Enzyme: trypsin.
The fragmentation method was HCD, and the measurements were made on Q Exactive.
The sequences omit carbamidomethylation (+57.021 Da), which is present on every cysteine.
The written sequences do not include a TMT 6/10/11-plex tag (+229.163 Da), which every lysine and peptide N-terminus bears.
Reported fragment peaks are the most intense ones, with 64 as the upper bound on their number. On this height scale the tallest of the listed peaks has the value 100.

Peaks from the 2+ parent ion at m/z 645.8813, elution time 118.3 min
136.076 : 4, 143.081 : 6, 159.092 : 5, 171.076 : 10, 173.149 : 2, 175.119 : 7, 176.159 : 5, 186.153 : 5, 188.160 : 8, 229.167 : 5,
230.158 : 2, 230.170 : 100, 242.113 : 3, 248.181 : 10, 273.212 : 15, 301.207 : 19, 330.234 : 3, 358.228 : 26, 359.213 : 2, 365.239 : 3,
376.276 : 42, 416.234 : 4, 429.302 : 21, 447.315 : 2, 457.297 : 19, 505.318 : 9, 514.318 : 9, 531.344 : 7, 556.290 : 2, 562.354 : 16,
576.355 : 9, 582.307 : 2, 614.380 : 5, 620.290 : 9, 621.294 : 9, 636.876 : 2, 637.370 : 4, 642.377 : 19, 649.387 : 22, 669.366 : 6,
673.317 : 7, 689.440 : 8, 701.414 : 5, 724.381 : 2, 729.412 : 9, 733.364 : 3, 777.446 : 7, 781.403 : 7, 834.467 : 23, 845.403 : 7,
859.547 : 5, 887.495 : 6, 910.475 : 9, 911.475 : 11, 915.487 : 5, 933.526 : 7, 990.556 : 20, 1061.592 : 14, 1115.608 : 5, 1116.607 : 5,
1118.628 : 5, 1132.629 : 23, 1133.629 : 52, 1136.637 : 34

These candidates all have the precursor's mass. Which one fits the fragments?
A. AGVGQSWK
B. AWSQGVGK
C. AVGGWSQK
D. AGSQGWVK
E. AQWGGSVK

A, AGVGQSWK.

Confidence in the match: near certain
Labelled peaks:
376.276: y1
562.354: y2
649.387: y3
777.446: y4
834.467: y5
933.526: y6
990.556: y7
301.207: b1
358.228: b2
457.297: b3
514.318: b4
642.377: b5
729.412: b6
915.487: b7
273.212: a1
330.234: a2
429.302: a3
614.380: a5
701.414: a6
887.495: a7
636.876: p-H2O^2
637.370: p-NH3^2
159.092: imm. W
230.170: cleaved tag